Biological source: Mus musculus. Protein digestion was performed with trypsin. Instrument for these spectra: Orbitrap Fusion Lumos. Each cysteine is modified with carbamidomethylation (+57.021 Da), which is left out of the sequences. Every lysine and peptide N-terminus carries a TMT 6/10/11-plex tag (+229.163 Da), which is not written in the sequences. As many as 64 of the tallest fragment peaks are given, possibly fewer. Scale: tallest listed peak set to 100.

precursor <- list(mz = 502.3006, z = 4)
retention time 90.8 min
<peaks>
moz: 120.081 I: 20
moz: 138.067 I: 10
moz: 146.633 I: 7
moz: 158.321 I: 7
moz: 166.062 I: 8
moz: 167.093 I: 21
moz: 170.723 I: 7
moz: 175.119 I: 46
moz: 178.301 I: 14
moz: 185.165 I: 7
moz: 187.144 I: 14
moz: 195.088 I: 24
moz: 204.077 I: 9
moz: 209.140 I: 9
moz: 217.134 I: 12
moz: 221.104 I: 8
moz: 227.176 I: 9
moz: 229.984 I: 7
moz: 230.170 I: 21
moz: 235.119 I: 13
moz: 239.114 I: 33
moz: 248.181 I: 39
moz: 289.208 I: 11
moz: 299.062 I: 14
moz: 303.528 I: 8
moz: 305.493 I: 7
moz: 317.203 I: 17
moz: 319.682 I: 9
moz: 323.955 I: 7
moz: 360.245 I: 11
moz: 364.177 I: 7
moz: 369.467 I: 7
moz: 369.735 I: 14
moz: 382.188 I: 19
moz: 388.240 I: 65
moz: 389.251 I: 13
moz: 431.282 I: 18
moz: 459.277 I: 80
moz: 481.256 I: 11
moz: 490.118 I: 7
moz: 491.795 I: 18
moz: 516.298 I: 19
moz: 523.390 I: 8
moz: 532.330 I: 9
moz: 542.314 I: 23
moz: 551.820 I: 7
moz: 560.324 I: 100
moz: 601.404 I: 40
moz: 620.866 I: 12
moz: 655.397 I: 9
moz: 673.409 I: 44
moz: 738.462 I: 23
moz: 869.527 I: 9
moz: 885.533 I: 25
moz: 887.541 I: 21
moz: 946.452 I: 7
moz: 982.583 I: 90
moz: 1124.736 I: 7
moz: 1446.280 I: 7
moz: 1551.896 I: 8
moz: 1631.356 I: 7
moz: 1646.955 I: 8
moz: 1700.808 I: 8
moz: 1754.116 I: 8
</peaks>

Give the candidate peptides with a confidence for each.
SAATLITHPFHVITLR
Est. probability: 0.99

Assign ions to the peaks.
175.119 y_1; 389.251 y_3; 601.404 y_5; 738.462 y_6; 369.735 y_6²⁺; 885.533 y_7; 982.583 y_8; 491.795 y_8²⁺; 317.203 b_1; 388.240 b_2; 459.277 b_3; 560.324 b_4; 673.409 b_5; 887.541 b_7; 542.314 b_4-H2O; 655.397 b_5-H2O; 869.527 b_7-H2O; 289.208 a_1; 360.245 a_2; 431.282 a_3; 532.330 a_4; 221.104 TH-H2O internal; 227.176 LI internal; 235.119 HP internal; 239.114 TH internal; 382.188 HPF internal; 481.256 PFHV internal; 120.081 Imm-F; 230.170 whole tag

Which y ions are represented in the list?
y1, y3, y5, y6, y7 and y8.

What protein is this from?
Mitochondrial carrier homolog 2 (Mtch2, Q791V5), residues 132 to 147.

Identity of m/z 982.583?
The identity of the m/z 982.583 peak is y_8: the last 8 residues (PFHVITLR), charge 1+.